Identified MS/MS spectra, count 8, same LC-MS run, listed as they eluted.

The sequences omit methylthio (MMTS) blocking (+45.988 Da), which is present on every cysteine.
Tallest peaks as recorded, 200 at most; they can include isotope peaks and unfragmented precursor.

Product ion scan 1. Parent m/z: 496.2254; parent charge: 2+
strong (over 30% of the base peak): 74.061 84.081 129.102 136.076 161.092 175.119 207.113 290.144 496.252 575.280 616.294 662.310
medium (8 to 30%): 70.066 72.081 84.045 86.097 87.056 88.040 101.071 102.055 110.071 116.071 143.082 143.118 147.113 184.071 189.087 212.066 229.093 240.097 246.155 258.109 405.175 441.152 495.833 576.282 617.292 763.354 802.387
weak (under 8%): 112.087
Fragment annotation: y1+ 175.119 | y2+ 290.144 | y3+ 405.175 | y5+ 575.280 | y6+ 662.310 | y7+ 763.354 | b2+ 229.093 | b2-NH3+ 212.066 | a1+ 87.056 | imm T 74.061 | imm L/I 86.097 | imm D 88.040 | imm R-NH3 112.087 | y5+ isotope 576.282
Likeliest peptide: NNTSGIDDR (confidence 0.99)
Elemental formula: C37H62N14O18
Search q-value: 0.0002
Residues the ladder does not order: G5-I6

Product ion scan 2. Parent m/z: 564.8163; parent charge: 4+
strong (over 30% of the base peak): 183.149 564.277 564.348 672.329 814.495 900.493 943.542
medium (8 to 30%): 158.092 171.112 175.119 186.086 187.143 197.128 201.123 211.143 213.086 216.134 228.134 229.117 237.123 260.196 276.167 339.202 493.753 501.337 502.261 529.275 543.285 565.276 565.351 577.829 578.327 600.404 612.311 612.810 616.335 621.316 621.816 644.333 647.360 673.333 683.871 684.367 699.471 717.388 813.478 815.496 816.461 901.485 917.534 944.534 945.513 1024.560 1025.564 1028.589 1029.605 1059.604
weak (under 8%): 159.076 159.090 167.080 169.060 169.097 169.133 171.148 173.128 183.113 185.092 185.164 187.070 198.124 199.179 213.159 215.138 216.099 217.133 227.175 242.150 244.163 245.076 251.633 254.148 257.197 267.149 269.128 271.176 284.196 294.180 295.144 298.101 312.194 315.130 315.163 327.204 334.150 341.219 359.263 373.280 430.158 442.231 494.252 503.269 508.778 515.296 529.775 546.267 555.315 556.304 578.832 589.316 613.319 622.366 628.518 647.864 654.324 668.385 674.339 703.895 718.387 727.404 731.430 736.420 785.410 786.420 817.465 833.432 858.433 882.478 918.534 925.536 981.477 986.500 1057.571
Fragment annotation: y2+ 260.196 | y3+ 359.263 | y5+ 589.316 | y8+ 900.493 | y9+ 1028.589 | y11++ 622.366 | y13++ 736.420 | b2+ 171.112 | b5+ 543.285 | b6+ 672.329 | b7+ 785.410 | b13++ 727.404 | y8-H2O+ 882.478 | b6-H2O+ 654.324 | a6+ 644.333 | b6+ isotope 673.333 | b6+ 2nd isotope 674.339 | b7+ isotope 786.420
Likeliest peptide: GLRDTEIDLSKKPTLDDVLK (confidence 0.99)
Elemental formula: C98H170N26O34
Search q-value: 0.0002
Residues the ladder does not order: G1-L2, R3-T5, D8-L9, S10-K11, T14-L15, L19-K20

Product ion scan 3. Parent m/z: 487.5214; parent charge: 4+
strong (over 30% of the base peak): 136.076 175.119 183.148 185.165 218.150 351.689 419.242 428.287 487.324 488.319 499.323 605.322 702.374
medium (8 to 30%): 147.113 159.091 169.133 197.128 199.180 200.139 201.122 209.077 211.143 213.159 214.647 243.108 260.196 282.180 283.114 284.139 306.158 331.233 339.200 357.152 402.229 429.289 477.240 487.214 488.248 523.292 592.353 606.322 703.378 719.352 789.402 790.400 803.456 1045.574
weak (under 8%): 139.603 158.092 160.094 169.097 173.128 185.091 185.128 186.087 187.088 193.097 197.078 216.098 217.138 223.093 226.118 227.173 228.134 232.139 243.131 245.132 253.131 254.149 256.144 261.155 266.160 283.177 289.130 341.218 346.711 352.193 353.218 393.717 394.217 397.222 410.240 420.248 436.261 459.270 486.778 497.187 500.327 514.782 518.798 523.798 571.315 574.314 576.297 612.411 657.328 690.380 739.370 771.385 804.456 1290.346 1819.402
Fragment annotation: y1+ 175.119 | y2+ 306.158 | y3+ 419.242 | y4+ 605.322 | y5+ 702.374 | y5++ 351.689 | y6+ 789.402 | b2+ 266.160 | b7+ 803.456 | b7++ 402.229 | b9+ 1045.574 | b9++ 523.292 | y1-NH3+ 158.092 | y2-NH3+ 289.130 | b7-NH3++ 393.717 | b9-NH3++ 514.782 | b10-NH3++ 571.315 | internal PWI 397.222 | internal PVVN 410.240 | imm W 159.091 | imm W isotope 160.094 | y5++ isotope 352.193 | b7-NH3++ isotope 394.217 | y3+ isotope 420.248 | b9++ isotope 523.798 | y4+ isotope 606.322 | y5+ isotope 703.378 | y6+ isotope 790.400 | b7+ isotope 804.456
Likeliest peptide: HKPVVNQIEISPWIMR (confidence 0.99)
Elemental formula: C89H143N25O22S
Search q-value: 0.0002
Residues the ladder does not order: H1-K2, P3-Q7, I8-E9

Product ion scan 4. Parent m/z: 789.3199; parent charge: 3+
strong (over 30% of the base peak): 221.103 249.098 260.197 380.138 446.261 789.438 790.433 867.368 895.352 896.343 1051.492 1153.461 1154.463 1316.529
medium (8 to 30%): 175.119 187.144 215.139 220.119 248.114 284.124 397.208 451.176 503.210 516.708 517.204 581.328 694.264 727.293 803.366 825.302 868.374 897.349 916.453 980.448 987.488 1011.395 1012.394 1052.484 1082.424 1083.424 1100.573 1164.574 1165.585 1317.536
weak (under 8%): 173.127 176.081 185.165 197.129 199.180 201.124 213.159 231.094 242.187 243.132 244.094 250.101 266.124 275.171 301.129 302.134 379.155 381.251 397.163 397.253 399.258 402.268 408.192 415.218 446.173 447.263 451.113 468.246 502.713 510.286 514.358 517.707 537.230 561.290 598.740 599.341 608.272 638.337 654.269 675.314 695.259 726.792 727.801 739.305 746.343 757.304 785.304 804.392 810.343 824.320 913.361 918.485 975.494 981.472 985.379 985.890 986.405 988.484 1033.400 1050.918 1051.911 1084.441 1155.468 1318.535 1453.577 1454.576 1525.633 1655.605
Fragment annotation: y2+ 260.197 | y4+ 446.261 | y5+ 561.290 | y8+ 1011.395 | y9+ 1082.424 | y10+ 1153.461 | y11+ 1316.529 | y12+ 1453.577 | y12++ 727.293 | y17++ 985.379 | y18++ 1050.918 | b2+ 266.124 | b3+ 397.163 | b8+ 913.361 | y2-H2O+ 242.187 | b2-H2O+ 248.114 | b2-NH3+ 249.098 | b3-H2O+ 379.155 | b3-NH3+ 380.138 | b4-NH3+ 451.176 | b6-NH3+ 694.264 | b7-H2O+ 824.320 | b7-NH3+ 825.302 | b8-H2O+ 895.352 | b8-NH3+ 896.343 | b9-NH3+ 1033.400 | b9-H2O++ 516.708 | b9-NH3++ 517.204 | b10-NH3++ 598.740 | b13-H2O++ 726.792 | internal EL-CO 215.139 | internal EL 243.132 | internal NE 244.094 | internal HY 301.129 | b2-NH3+ isotope 250.101 | y4+ isotope 447.263 | b9-NH3++ isotope 517.707 | y12++ isotope 727.801 | b8-NH3+ isotope 897.349 | y8+ isotope 1012.394 | y9+ isotope 1083.424 | y10+ isotope 1154.463 | y10+ 2nd isotope 1155.468 | y11+ isotope 1317.536 | y11+ 2nd isotope 1318.535 | y12+ isotope 1454.576
Likeliest peptide: QHMANEMAHYAADCWDGELK (confidence 0.99)
Elemental formula: C99H144N28O32S4
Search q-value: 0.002
Residues the ladder does not order: Q1-H2, A4-A8, D13-W15, G17-E18, L19-K20

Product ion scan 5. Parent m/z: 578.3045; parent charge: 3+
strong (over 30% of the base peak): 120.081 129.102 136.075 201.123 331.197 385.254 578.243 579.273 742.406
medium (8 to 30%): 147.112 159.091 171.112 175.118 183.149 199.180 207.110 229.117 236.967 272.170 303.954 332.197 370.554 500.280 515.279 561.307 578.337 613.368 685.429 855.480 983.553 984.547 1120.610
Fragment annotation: y1+ 175.118 | y2+ 272.170 | y3+ 385.254 | y4+ 500.280 | y5+ 613.368 | y6+ 742.406 | y7+ 855.480 | y8+ 983.553 | y9+ 1120.610 | b2+ 229.117 | a2+ 201.123 | imm W 159.091
Likeliest peptide: DIPTWHQIEIDIPR (confidence 0.99)
Elemental formula: C79H121N21O23
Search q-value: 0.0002
Residues the ladder does not order: D1-I2, P3-W5

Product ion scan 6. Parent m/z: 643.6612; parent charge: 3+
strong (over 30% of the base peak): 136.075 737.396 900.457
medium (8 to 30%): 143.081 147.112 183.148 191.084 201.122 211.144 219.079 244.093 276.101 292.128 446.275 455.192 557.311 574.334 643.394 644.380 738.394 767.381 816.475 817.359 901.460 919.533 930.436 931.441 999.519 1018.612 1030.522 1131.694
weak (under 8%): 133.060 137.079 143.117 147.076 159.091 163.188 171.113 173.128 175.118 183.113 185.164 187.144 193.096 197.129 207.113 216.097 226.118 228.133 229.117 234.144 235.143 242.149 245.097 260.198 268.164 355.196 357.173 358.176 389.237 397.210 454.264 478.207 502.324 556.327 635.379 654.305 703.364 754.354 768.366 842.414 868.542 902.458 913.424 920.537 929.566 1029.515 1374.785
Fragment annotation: y1+ 147.112 | y2+ 260.198 | y3+ 446.275 | y4+ 574.334 | y5+ 737.396 | y6+ 900.457 | y7+ 999.519 | b2+ 211.144 | b7+ 767.381 | b8+ 930.436 | b9+ 1029.515 | y4-H2O+ 556.327 | y4-NH3+ 557.311 | b8-NH3+ 913.424 | a2+ 183.148 | internal NT 216.097 | internal YQ 292.128 | internal YYQ 455.192 | internal YQW 478.207 | imm Y 136.075 | imm W 159.091 | imm Y isotope 137.079 | y5+ isotope 738.394 | y6+ isotope 901.460 | y6+ 2nd isotope 902.458 | b8+ isotope 931.441
Likeliest peptide: LPHNTFGYVYYQWLK (confidence 0.99)
Elemental formula: C96H129N21O22
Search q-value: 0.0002
Residues the ladder does not order: L1-P2, H3-G7

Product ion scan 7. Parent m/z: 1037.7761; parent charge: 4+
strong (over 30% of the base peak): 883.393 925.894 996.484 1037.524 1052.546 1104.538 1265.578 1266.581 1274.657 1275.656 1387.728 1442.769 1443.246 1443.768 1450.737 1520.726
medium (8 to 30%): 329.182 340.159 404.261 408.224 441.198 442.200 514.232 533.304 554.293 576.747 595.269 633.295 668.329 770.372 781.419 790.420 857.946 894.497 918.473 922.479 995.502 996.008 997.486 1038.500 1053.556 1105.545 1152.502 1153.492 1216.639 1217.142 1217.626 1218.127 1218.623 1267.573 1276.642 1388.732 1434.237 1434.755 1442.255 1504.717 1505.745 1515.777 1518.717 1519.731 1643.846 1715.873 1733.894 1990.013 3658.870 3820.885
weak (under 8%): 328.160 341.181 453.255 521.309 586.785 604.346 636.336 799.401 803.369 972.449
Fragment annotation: y3+ 404.261 | y4+ 533.304 | y5+ 604.346 | y6+ 790.420 | y7+ 918.473 | y9+ 1104.538 | y10+ 1217.626 | y11+ 1274.657 | y12+ 1387.728 | y13+ 1515.777 | y14+ 1643.846 | y15++ 857.946 | y17+ 1990.013 | y17++ 995.502 | y26++ 1442.255 | b6+ 595.269 | b10+ 1152.502 | b10++ 576.747 | b11+ 1265.578 | b11++ 633.295 | internal QAQ 328.160 | internal LTN 329.182 | internal PGGQ 340.159 | internal DPEV 441.198 | internal PGGQLT 554.293 | y17++ isotope 996.008 | y9+ isotope 1105.545 | y10+ isotope 1218.623 | b11+ isotope 1266.581 | y11+ isotope 1275.656 | y12+ isotope 1388.732 | y26++ isotope 1442.769
Likeliest peptide: GPDPEVYQHEIPGGQLTNLLFQAQQLGLGEQWAETKR (confidence 0.90)
Elemental formula: C185H283N51O58
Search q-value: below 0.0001
Residues the ladder does not order: G1-V6, Y7-E10, P12-L20, F21-Q22, G29-E30, T35-R37

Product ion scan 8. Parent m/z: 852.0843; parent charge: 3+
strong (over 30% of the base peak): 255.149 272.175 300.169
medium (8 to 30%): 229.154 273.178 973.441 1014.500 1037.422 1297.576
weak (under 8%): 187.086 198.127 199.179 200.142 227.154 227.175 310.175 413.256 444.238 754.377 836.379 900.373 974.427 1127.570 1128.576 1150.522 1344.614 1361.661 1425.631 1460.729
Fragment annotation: y2+ 310.175 | y7+ 900.373 | y8+ 1037.422 | y9+ 1150.522 | y10+ 1297.576 | y11+ 1425.631 | b2+ 300.169 | b3+ 413.256 | y7-CH4SO+ 836.379 | a2+ 272.175 | internal IL-CO 199.179 | internal IL 227.175 | a2+ isotope 273.178
Likeliest peptide: WILASMQSLVQFIHEEM[Oxidation]GQYK (confidence 0.90)
Elemental formula: C116H176N28O33S2
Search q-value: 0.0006
Residues the ladder does not order: W1-I2, A4-V10, E15-Q19, Y20-K21

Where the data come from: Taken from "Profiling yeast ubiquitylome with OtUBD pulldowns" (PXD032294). This sample is of Saccharomyces cerevisiae origin. Sample details: material: whole cell lysate, affinity pulldown eluate; medium: YPD; time: mid-exponential phase. The digesting enzyme was trypsin. Analysis was carried out on Q Exactive.